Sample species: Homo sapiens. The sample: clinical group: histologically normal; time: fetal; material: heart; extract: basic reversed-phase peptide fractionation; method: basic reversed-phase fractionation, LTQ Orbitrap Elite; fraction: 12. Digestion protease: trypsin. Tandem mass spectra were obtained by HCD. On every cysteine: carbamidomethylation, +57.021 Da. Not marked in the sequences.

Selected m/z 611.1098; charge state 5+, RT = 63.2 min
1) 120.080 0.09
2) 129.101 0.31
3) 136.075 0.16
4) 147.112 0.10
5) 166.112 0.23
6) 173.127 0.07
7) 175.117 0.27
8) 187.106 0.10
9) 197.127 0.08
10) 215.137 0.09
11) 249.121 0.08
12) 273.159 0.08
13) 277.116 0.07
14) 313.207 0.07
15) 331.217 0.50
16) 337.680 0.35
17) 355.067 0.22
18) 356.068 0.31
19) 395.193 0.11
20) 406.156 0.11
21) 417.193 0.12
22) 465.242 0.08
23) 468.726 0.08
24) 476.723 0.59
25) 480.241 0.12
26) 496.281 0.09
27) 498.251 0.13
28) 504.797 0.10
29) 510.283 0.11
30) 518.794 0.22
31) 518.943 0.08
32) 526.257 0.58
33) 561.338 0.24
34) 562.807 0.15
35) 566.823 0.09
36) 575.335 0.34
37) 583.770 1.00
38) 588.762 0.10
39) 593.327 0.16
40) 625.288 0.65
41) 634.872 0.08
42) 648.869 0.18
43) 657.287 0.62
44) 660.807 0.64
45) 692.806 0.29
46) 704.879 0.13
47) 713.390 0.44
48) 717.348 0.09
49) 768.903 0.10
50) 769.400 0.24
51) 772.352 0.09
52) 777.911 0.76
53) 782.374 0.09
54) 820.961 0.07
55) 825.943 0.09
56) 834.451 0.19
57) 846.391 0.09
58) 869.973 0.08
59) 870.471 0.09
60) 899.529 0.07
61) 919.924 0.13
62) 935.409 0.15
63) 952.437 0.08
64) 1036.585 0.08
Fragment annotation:
F immonium	120.080
b2^2	129.101
Y immonium	136.075
y2^2	166.112
y1	175.117
internal FE-28	249.121
y4^2	273.159
internal FE	277.116
y2-18	313.207
y2	331.217
y5^2	337.680
y6^2	395.193
internal FEE	406.156
y7^2	476.723
b9-17^2	510.283
b9^2	518.794
b13^3	518.943
y8^2	526.257
b10-17^2	566.823
b10^2	575.335
y9^2	583.770
y10-64^2	625.288
b11^2	648.869
y10^2	657.287
y11-64^2	660.807
y11^2	692.806
b12-17^2	704.879
b12^2	713.390
b13-18^2	768.903
b13-17^2	769.400
y6-17	772.352
b13^2	777.911
b14-17^2	825.943
b14^2	834.451
b15^2	869.973
b15^2 M+1	870.471
b8	899.529
y7-17	935.409
y7	952.437
b9	1036.585
Matches:
1) KKLQSLSNHLFEELAM(ox)DVYDEVDRR (high)
Modified residues: oxidation on M16; Elemental formula: C132H211N37O44S; Monoisotopic mass: 3050.5131 Da; Share of listed intensity explained: 78%; Bonds covered: 17 of 24; Source protein: ARF GTPase-activating protein GIT2 (GIT2, Q14161); Precursor neutral mass: 3050.513 Da; Residues whose order the peaks leave open: L3-N8, V22-D23